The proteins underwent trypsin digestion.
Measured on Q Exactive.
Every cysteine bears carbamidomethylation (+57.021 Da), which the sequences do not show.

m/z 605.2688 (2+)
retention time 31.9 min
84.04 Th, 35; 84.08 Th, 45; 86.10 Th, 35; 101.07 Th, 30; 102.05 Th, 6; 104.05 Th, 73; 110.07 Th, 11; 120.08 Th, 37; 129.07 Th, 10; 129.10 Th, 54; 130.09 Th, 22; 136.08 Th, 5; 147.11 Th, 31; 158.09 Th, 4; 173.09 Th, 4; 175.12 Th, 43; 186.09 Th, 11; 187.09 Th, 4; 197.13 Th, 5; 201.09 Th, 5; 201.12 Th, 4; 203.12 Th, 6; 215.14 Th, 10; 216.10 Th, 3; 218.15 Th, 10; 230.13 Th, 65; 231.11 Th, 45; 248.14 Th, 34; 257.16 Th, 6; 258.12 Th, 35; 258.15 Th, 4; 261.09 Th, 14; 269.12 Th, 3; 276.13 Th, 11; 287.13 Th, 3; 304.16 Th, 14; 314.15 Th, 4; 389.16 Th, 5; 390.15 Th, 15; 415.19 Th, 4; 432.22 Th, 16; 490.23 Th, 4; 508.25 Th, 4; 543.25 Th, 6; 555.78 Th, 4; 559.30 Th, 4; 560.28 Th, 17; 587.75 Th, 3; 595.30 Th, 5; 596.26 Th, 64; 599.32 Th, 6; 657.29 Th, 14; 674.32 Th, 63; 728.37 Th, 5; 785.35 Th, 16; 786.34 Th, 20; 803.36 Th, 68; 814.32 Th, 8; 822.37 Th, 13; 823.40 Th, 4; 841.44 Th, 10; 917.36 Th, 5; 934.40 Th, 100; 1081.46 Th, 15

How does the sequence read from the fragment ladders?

The precursor ion (m/z 605.2688, charge 2+) has a neutral mass of 1208.523 Da.

The y-ion series, read from the C-terminus, with a start of 19.018 (water plus a proton):
y1 175.12: +156.10 = R
y2 304.16: +129.04 = E
y3 432.22: +128.06 = Q
y4 560.28: +128.06 = Q
y5 674.32: +114.04 = N
y6 803.36: +129.04 = E
y7 934.40: +131.04 = M
From the end of the y ladder to the whole peptide (MH+): 275.13 = a gap that could be F + Q, or K + M(+15.99)

Combined: <gap 275.13>MENQQER. These steps give only the mass of each gap.

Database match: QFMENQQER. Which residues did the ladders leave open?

275.13: QF, 275.127 by calculation
Its calculated mass is 1208.524 Da, and the precursor gives 1208.523.

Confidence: 99%
Ion assignments:
y7: 934.40
imm M: 104.05
y6: 803.36
precursor-H2O^2+: 596.26
y5: 674.32
y1: 175.12
imm F: 120.08
b2-H2O: 258.12
imm E-H2O: 84.04
a2: 248.14
a1: 101.07
y6-NH3: 786.34
y4: 560.28
y6-H2O: 785.35
y3: 432.22
b3-NH3: 390.15
y5-NH3: 657.29
internal-ME: 261.09
y2: 304.16
b2: 276.13
y4-NH3: 543.25
imm E: 102.05
b3-H2O: 389.16
y3-NH3: 415.19
y1-NH3: 158.09
y2-NH3: 287.13